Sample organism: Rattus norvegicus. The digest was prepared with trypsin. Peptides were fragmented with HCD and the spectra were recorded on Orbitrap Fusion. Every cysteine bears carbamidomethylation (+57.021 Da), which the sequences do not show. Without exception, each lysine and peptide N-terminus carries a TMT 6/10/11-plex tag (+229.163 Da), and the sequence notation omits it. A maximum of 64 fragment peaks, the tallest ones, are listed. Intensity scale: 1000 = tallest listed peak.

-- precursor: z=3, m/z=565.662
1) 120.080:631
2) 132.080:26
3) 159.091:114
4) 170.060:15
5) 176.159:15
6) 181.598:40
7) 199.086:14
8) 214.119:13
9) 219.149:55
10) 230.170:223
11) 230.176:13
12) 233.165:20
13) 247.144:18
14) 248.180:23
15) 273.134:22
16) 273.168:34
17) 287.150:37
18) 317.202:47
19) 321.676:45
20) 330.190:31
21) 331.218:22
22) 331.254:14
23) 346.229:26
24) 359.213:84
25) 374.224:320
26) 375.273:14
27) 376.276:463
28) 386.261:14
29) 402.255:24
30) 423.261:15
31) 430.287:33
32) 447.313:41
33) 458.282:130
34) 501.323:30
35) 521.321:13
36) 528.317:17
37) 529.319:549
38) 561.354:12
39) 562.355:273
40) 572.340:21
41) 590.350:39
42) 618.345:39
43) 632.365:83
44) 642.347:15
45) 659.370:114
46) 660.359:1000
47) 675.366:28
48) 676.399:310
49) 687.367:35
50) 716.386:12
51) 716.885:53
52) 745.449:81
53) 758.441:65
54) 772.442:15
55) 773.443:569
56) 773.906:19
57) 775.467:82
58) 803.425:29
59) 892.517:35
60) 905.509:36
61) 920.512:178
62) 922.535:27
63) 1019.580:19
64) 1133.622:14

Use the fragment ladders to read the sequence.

The precursor has m/z 565.662 and charge 3+, which gives a neutral mass of 1693.964 Da.

y series, read from the C-terminus, beginning at water plus a proton (19.018):
y1 376.276: +357.258 = K(+229.16)
y2 562.355: +186.079 = W
y3 676.399: +114.044 = N
y4 775.467: +99.068 = V
y5 922.535: +147.068 = F
From the last y ion to the whole peptide (MH+): 772.44 = a gap, not read here

b series, reading in from the N-terminus, initial value a proton (1.007):
b1 359.213: +358.206 = E with the terminal +229.16
b2 458.282: +99.069 = V
b3 529.319: +71.037 = A
b4 660.359: +131.040 = M
b5 773.443: +113.084 = L/I
b6 920.512: +147.069 = F
b7 1019.580: +99.068 = V
b8 1133.622: +114.042 = N
From the last b ion to the whole peptide (MH+, less water): 543.34 = a gap that could be K(+229.16) + W

The assignment is EVAMIFVNWK, and calculation gives its mass as 1693.963 Da. The masses do not tell L from I, so that choice is not read from the ladders.

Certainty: confident, 99%
Peak annotations: 376.276: y1, 562.355: y2, 676.399: y3, 775.467: y4, 922.535: y5, 359.213: b1, 458.282: b2, 529.319: b3, 660.359: b4, 773.443: b5, 920.512: b6, 1019.580: b7, 1133.622: b8, 273.168: y2-17(2+), 659.370: y3-17, 330.190: y3-17(2+), 758.441: y4-17, 905.509: y5-17, 642.347: b4-18, 331.218: a1, 430.287: a2, 501.323: a3, 632.365: a4, 745.449: a5, 892.517: a6, 214.119: internal-VN, 219.149: internal-FV-28, 247.144: internal-FV, 120.080: imm. F, 159.091: imm. W, 230.170: intact tag